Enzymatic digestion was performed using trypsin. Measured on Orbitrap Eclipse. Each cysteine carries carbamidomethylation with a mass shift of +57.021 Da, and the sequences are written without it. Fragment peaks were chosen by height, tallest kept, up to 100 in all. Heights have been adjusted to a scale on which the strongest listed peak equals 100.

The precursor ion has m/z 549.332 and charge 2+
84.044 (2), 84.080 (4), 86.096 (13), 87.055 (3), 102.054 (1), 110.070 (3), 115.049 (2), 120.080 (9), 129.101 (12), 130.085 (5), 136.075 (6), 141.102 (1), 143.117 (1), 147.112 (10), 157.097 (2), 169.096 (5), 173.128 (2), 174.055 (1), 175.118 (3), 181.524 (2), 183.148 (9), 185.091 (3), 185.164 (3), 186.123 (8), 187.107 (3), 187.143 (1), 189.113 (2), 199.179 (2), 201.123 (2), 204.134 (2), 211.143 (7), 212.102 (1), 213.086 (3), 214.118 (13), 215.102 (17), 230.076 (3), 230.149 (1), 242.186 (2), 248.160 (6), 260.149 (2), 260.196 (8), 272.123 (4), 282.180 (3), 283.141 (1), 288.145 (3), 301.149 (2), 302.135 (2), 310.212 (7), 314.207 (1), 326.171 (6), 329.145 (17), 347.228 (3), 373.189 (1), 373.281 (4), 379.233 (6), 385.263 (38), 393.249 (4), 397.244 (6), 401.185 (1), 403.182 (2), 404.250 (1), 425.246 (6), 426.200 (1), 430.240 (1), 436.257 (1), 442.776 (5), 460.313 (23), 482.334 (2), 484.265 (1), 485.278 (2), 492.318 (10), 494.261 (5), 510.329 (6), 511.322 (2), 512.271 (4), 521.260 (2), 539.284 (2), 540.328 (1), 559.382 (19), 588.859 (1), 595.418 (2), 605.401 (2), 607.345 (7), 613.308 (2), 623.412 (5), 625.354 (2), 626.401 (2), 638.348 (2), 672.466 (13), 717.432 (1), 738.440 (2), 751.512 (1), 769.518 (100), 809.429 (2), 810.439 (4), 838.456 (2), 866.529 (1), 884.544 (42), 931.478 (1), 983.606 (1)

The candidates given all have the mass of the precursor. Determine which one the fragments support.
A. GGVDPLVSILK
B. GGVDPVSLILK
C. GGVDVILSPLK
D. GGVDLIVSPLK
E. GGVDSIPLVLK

Candidate A. Ion matches (b and y): 17 for A, 15 for B, 12 for C, 12 for D and 12 for E.

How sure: 0.99
Fragment annotation: 84.080 -> imm(K-NH3), 86.096 -> imm(L/I), 87.055 -> a2, 115.049 -> b2, 129.101 -> y1-H2O, 130.085 -> y1-NH3, 147.112 -> y1, 157.097 -> internal GV, 169.096 -> internal VS-H2O, 173.128 -> internal SI-CO, 183.148 -> internal PL-CO, 185.091 -> internal DP-CO, 186.123 -> a3, 187.107 -> internal VS, 201.123 -> internal SI, 211.143 -> internal PL, 213.086 -> internal DP, 214.118 -> b3, 215.102 -> internal VD, 242.186 -> y2-H2O, 260.196 -> y2, 272.123 -> internal GVD, 301.149 -> a4, 310.212 -> internal PLV, 314.207 -> internal SIL, 326.171 -> internal DPL, 329.145 -> b4, 373.281 -> y3, 385.263 -> y7²⁺, 397.244 -> internal PLVS, 426.200 -> b5, 442.776 -> y8²⁺, 460.313 -> y4, 510.329 -> internal PLVSI, 539.284 -> b6, 540.328 -> parent-H2O²⁺, 559.382 -> y5, 623.412 -> internal PLVSIL, 638.348 -> b7, 672.466 -> y6, 751.512 -> y7-H2O, 769.518 -> y7, 866.529 -> y8-H2O, 884.544 -> y8, 983.606 -> y9